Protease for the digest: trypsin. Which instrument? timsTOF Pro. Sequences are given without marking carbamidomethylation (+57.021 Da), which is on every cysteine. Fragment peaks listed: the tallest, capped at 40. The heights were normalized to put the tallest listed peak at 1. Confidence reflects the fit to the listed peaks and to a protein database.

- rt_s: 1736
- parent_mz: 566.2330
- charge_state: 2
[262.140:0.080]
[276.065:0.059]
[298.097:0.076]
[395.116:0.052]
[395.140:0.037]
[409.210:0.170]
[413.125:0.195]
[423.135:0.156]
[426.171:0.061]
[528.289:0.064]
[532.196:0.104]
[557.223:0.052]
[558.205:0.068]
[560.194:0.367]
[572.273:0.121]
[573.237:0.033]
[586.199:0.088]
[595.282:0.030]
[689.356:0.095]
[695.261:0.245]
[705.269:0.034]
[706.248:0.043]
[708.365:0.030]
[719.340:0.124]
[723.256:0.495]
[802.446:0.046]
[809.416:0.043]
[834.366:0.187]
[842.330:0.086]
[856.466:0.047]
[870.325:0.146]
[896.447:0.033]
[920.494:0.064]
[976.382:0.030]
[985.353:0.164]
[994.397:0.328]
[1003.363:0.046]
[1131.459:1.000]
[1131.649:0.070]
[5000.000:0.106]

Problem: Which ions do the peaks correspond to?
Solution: 262.140 y2 +DK; 409.210 y3 +F; 572.273 y4 +Y; 719.340 y5 +F; 834.366 y6 +D; 994.397 y7 +C; 298.097 b2 +HC; 413.125 b3 +D; 560.194 b4 +F; 723.256 b5 +Y; 870.325 b6 +F; 985.353 b7 +D; 976.382 y7-H2O; 395.116 b3-H2O; 532.196 a4; 695.261 a5; 842.330 a6; 557.223 parent-H2O 2+; 1131.459 parent; 276.065 CD internal; 423.135 CDF internal; 573.237 DFYF internal; 586.199 CDFY internal

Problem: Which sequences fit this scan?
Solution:
1) HCDFYFDK, 99%

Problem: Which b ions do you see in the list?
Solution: b2, b3, b4, b5, b6 and b7.